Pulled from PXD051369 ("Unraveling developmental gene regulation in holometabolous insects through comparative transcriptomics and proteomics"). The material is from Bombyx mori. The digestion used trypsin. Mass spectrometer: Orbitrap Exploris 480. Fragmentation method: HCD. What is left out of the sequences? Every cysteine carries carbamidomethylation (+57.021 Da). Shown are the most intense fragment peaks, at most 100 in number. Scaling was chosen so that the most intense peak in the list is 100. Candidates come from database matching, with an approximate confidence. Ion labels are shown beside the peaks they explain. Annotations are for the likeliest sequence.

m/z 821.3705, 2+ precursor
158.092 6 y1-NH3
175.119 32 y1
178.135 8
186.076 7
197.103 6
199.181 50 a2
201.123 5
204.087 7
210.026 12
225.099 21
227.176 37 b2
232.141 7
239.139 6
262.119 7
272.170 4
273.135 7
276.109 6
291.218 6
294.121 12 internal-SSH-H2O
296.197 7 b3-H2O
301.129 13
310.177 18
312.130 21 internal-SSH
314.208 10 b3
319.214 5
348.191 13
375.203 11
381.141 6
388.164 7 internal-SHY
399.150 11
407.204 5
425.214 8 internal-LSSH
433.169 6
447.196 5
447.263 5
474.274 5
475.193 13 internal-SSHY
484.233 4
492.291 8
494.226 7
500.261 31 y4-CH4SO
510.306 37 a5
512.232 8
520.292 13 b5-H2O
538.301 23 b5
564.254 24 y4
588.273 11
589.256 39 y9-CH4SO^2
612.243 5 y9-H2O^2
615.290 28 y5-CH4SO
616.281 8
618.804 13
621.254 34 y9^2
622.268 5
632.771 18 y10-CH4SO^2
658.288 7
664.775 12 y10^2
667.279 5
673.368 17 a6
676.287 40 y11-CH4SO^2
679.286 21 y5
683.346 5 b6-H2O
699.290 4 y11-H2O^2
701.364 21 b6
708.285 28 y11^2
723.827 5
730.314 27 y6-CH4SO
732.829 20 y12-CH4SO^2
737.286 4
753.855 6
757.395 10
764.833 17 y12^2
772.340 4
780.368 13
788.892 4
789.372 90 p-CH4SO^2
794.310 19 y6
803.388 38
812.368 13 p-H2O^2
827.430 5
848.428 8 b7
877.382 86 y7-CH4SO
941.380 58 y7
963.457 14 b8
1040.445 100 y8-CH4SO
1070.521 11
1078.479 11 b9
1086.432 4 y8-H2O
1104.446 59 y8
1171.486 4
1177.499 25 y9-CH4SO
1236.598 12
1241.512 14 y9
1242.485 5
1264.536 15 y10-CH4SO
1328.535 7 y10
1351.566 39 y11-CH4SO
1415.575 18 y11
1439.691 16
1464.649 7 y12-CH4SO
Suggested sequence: ILSSHYFDDQNM(ox)R
Assignment confidence: confident, 99%
Mods: oxidation on M12 | Elemental formula: C70H104N20O24S | Monoisotopic mass: 1640.7253 Da | Precursor error: +0.7 ppm | Explained intensity: 75% | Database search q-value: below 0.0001 | Protein: DNA/RNA non-specific endonuclease domain-containing protein (A0A8R1WHH6) | Organism: Bombyx mori